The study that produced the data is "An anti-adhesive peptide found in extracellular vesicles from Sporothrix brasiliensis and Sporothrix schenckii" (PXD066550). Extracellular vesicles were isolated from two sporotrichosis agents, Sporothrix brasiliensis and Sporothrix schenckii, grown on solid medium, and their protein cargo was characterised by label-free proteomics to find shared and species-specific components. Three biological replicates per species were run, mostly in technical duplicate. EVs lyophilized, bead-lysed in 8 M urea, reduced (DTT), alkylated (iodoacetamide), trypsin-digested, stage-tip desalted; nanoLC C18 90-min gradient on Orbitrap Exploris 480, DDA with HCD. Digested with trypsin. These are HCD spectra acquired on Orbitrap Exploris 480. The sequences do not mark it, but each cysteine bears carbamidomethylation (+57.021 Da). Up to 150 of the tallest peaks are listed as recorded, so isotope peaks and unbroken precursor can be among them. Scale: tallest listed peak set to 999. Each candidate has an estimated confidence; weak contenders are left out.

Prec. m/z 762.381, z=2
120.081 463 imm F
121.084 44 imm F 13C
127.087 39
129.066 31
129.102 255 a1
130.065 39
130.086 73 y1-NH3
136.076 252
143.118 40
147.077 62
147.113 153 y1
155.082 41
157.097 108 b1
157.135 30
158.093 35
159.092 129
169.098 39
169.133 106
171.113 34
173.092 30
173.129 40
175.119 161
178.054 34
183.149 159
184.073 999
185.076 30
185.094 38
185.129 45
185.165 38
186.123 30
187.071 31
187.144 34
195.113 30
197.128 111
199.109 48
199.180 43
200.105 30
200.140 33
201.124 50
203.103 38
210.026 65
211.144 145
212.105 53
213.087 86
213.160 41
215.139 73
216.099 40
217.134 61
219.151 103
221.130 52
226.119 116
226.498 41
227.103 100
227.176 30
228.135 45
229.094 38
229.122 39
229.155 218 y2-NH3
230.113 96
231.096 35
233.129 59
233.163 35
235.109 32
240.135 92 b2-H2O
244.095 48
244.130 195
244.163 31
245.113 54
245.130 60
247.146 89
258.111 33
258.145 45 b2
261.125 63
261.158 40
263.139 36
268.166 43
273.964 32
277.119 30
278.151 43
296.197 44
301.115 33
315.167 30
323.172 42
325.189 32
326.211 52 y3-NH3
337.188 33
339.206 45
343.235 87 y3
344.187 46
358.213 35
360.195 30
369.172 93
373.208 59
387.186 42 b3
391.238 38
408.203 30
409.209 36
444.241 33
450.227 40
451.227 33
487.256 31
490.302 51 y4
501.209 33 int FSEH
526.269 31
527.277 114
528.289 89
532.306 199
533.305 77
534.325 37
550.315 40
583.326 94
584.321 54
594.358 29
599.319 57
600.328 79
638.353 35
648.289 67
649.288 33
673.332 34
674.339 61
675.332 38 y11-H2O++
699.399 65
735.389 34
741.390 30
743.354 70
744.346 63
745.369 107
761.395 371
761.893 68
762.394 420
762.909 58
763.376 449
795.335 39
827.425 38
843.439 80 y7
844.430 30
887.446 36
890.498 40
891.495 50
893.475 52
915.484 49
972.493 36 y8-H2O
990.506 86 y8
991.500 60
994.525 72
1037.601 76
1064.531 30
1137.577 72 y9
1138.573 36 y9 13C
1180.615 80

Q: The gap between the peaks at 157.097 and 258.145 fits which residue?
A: It works out to 101.048, which fits threonine (T) (residue mass 101.048).

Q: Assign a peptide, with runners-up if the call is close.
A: [Carbamyl]-LTEFFSEHFPVK 85%

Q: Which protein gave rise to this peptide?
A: RNA recognition motif-containing protein (NOP4, A0ABP0CL75, Sporothrix eucalyptigena), residues 62 to 73.

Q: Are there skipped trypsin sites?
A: Zero.

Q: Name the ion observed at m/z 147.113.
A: The peak at m/z 147.113 is y1: the last residue (K), charge 1+.

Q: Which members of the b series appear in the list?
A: b1, b2 and b3.